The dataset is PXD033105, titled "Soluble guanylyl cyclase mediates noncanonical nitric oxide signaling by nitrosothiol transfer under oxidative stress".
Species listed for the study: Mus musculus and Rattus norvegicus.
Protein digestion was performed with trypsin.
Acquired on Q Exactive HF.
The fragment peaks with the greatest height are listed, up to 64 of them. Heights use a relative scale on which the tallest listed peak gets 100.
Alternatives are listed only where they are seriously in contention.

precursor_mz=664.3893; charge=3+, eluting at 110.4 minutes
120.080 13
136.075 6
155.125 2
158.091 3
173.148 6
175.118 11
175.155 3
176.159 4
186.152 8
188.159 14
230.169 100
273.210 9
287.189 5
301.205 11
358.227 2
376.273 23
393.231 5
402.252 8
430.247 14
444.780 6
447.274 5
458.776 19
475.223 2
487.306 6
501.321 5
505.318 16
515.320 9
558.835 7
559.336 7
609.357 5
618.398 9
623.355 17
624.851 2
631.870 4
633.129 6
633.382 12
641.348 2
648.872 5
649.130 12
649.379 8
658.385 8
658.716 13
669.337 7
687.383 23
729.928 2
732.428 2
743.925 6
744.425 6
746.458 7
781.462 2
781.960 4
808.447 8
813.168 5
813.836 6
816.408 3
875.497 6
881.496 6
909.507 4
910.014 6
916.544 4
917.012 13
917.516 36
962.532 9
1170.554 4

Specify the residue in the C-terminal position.
Lysine (K).

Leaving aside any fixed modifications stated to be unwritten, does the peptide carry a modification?
Yes, it bears a TMT 6/10/11-plex tag on the N-terminus, a TMT 6/10/11-plex tag on K3 and a TMT 6/10/11-plex tag on K11.

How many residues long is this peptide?
11 amino acid residues.

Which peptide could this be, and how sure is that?
[+229.1629]-AEK[+229.1629]ELSEQIEK[+229.1629], probability 99%

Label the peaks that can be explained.
376.273: y1
505.318: y2
618.398: y3
746.458: y4
875.497: y5
962.532: y6
781.462: y9 2+
301.205: b1
430.247: b2
916.544: b4
458.776: b4 2+
515.320: b5 2+
558.835: b6 2+
623.355: b7 2+
687.383: b8 2+
743.925: b9 2+
808.447: b10 2+
487.306: y2-H2O
273.210: a1
402.252: a2
658.385: prec-H2O 3+
658.716: prec-NH3 3+
230.169: tag ion
559.336: b6 2+ M+1
744.425: b9 2+ M+1
781.960: y9 2+ M+1

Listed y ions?
y1, y2, y3, y4, y5, y6 and y9.